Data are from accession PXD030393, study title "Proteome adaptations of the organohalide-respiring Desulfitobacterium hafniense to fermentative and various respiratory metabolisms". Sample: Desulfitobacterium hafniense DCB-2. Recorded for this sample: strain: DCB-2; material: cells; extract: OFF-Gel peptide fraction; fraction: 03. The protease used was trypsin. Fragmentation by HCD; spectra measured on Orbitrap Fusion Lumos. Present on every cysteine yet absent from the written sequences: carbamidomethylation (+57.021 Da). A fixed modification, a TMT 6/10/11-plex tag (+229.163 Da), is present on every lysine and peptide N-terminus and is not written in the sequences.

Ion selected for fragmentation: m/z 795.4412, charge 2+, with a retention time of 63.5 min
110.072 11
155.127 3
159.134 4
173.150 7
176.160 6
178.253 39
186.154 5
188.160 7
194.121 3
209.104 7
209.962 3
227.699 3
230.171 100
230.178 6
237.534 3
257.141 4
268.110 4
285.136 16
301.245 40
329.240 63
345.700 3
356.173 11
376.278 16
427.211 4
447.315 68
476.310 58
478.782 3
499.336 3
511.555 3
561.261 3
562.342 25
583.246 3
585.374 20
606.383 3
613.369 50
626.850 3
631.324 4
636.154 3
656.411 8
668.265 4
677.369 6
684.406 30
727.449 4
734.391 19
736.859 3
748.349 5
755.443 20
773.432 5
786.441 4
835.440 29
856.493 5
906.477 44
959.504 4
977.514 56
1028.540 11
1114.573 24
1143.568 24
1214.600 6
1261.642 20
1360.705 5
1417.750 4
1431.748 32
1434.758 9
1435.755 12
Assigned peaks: 110.072 imm. H | 209.104 int HA | 230.171 whole tag | 257.141 int FH-CO | 285.136 int FH | 301.245 a(1) | 329.240 b(1) | 356.173 int FHA | 376.278 y(1) | 427.211 int FHAA | 447.315 y(2) | 476.310 b(2) | 562.342 y(3) | 585.374 a(3) | 613.369 b(3) | 631.324 y(10)^2 | 656.411 a(4) | 677.369 y(4) | 684.406 b(4) | 727.449 a(5) | 734.391 y(5) | 755.443 b(5) | 786.441 precursor-H2O^2 | 835.440 y(6) | 856.493 b(6) | 906.477 y(7) | 959.504 y(8)-H2O | 977.514 y(8) | 1028.540 b(8) | 1114.573 y(9) | 1143.568 b(9) | 1214.600 b(10) | 1261.642 y(10)
ID: VFHAATGDDAK
Probability: 99%
Could also be: -
Calculated monoisotopic mass: 1588.8615 Da | Explained intensity: 80% | Source protein: 4Fe-4S ferredoxin-type domain-containing protein (Dhaf_3083, B8G045) | Observed mass: 1588.868 Da | Residues whose order the peaks leave open: none